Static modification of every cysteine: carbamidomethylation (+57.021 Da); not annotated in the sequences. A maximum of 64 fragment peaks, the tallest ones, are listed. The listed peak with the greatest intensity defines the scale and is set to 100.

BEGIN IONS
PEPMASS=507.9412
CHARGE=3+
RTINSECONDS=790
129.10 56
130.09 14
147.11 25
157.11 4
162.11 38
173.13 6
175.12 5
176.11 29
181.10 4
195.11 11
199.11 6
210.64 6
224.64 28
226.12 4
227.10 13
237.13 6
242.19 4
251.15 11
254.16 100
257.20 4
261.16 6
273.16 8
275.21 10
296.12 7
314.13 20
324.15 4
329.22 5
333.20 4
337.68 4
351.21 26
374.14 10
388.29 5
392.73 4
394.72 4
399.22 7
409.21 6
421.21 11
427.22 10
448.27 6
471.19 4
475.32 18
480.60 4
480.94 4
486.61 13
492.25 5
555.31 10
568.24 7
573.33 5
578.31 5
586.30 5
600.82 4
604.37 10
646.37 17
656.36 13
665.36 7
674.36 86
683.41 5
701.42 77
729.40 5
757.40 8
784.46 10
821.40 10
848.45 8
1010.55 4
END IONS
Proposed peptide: RPPPPEM[Oxidation]PESLKK
Certainty: secure, 99%
Theoretical neutral mass: 1520.8021 Da; Backbone bonds with an ion: 11 of 12; From protein: Solute carrier family 25 member 3 (SLC25A3, Q00325); Residues: 344-356; Organism: Homo sapiens
Interpreted peaks:
| m/z | ion |
|---|---|
| 129.10 | y1-H2O+ |
| 130.09 | y1-NH3+ |
| 147.11 | y1+ |
| 176.11 | b3++ |
| 195.11 | internal PP |
| 199.11 | internal PE-CO |
| 224.64 | b4++ |
| 227.10 | internal PE |
| 237.13 | b2-NH3+ |
| 242.19 | internal LK |
| 254.16 | b2+ |
| 257.20 | y2-H2O+ |
| 273.16 | b5++ |
| 275.21 | y2+ |
| 296.12 | internal PES-H2O |
| 314.13 | internal PES |
| 324.15 | internal PPE |
| 329.22 | internal SLK |
| 333.20 | b3-H2O+ |
| 337.68 | b6++ |
| 351.21 | b3+ |
| 374.14 | internal PEM[Oxidation] |
| 388.29 | y3+ |
| 421.21 | internal PPPE |
| 427.22 | internal PESL |
| 448.27 | b4+ |
| 471.19 | internal PPEM[Oxidation] |
| 475.32 | y4+ |
| 486.61 | prec-CH4SO+++ |
| 555.31 | internal PESLK |
| 568.24 | internal PPPEM[Oxidation] |
| 586.30 | y10++ |
| 604.37 | y5+ |
| 646.37 | a6+ |
| 656.36 | b6-H2O+ |
| 674.36 | b6+ |
| 683.41 | y6-H2O+ |
| 701.42 | y6+ |
| 757.40 | b7-CH4SO+ |
| 784.46 | y7-CH4SO+ |
| 821.40 | b7+ |
| 848.45 | y7+ |
| 1010.55 | y9-CH4SO+ |

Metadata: The sample was obtained from Homo sapiens. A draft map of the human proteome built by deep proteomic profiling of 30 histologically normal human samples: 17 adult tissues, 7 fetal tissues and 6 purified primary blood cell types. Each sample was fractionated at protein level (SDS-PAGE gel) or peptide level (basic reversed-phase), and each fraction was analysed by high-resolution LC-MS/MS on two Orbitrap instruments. Fragmentation used: HCD.